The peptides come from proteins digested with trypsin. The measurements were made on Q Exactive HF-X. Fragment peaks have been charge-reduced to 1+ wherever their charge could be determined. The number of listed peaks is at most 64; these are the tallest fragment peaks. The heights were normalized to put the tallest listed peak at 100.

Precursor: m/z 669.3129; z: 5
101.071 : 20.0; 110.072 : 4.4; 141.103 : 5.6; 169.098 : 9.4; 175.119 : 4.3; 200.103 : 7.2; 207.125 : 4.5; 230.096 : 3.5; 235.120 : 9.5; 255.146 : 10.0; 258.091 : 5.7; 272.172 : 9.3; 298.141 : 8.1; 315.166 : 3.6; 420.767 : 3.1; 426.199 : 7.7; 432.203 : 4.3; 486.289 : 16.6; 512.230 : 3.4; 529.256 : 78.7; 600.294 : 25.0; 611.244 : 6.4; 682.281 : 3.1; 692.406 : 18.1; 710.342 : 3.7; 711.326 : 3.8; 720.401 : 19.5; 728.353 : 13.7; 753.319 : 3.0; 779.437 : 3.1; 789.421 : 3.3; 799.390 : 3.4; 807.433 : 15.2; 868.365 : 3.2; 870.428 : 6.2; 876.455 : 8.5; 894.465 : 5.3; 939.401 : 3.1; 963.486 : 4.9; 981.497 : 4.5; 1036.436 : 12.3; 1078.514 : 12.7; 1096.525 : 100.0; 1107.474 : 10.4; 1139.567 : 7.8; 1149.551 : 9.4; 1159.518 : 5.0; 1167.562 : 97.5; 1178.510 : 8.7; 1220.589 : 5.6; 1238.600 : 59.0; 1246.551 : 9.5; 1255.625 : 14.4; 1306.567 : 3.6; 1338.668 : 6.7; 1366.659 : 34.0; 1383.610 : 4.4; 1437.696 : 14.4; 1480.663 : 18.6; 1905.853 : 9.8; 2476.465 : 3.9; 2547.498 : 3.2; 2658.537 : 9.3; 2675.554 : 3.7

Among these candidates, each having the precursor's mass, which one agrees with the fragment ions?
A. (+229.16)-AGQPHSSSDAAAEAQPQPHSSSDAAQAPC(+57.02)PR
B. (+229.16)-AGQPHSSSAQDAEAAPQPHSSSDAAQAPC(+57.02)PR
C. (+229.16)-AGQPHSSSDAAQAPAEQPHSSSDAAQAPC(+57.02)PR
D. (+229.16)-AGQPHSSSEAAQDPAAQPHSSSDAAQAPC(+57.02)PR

Answer: C ((+229.16)-AGQPHSSSDAAQAPAEQPHSSSDAAQAPC(+57.02)PR).

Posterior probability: 0.99
Annotation: 1096.525 [b9]; 1167.562 [b10]; 529.256 [y4]; 1238.600 [b11]; 1366.659 [b12]; 600.294 [y5]; 101.071 [imm Q]; 720.401 [b5]; 1480.663 [y14]; 692.406 [a5]; 486.289 [b3]; 807.433 [b6]; 1437.696 [b13]; 728.353 [y6]; 1078.514 [b9-H2O]; 255.146 [y2-NH3]; 1905.853 [y18]; 235.120 [PH internal]; 1246.551 [y12]; 1149.551 [b10-H2O]; 169.098 [AP internal]; 272.172 [y2]; 876.455 [b7-H2O]; 298.141 [PAE internal]; 1139.567 [a10]; 426.199 [PAEQ internal]; 200.103 [AQ internal]; 1338.668 [a12]; 611.244 [PHSSSD internal]; 870.428 [y8]; 258.091 [PC(+57.02) internal]; 141.103 [AP-CO internal]; 1220.589 [b11-H2O]; 894.465 [b7]; 1159.518 [y11]; 963.486 [b8-H2O]; 981.497 [b8]; 207.125 [PH-CO internal]; 110.072 [imm H]; 1383.610 [y13]; 175.119 [y1]; 432.203 [y3]; 711.326 [y6-NH3]; 710.342 [b13-H2O++]; 230.096 [PC(+57.02)-CO internal]; 512.230 [y4-NH3]; 799.390 [y7]; 789.421 [b6-H2O]; 779.437 [a6]